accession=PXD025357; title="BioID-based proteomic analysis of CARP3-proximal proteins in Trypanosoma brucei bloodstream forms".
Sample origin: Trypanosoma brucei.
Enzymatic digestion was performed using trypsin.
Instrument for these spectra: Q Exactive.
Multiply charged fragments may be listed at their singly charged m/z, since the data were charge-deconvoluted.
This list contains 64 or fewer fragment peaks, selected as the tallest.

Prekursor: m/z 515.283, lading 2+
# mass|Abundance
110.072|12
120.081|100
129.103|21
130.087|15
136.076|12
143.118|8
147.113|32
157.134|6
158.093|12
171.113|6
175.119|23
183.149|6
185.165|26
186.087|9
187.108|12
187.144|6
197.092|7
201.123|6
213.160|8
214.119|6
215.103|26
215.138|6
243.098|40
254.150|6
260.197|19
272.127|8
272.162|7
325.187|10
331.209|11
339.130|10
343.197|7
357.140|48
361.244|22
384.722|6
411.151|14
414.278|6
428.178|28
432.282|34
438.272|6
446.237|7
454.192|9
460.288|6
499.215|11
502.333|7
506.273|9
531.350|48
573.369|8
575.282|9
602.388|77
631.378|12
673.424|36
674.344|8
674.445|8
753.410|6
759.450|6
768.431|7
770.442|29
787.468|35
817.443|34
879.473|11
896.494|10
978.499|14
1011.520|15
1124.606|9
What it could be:
#1 [+27.9949]-DVNAAVATIK - 0.85
Calculated monoisotopic mass: 1028.5502 Da; Matched intensity: 58%; Cleavages seen: 8 of 9; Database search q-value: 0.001; Protein match: Tubulin alpha chain (TB927.1.2340, Q4GYY5); Location: 327-336; Species: Trypanosoma brucei; Neutral mass: 1028.551 Da; Order not fixed by the main ion series: D1-V2
Fragment matches: 129.103: y1-H2O | 130.087: y1-NH3 | 143.118: internal AV-CO | 147.113: y1 | 158.093: internal NA-CO | 171.113: internal AV | 186.087: internal NA | 187.144: internal TI-CO | 214.119: internal VN | 215.103: a2 | 215.138: internal TI | 243.098: b2 | 254.150: internal VAT-H2O | 260.197: y2 | 272.162: internal VAT | 339.130: b3-H2O | 343.197: internal AVAT | 357.140: b3 | 361.244: y3 | 411.151: b4-NH3 | 428.178: b4 | 432.282: y4 | 499.215: b5 | 506.273: precursor-H2O 2+ | 531.350: y5 | 602.388: y6 | 673.424: y7 | 770.442: y8-NH3 | 787.468: y8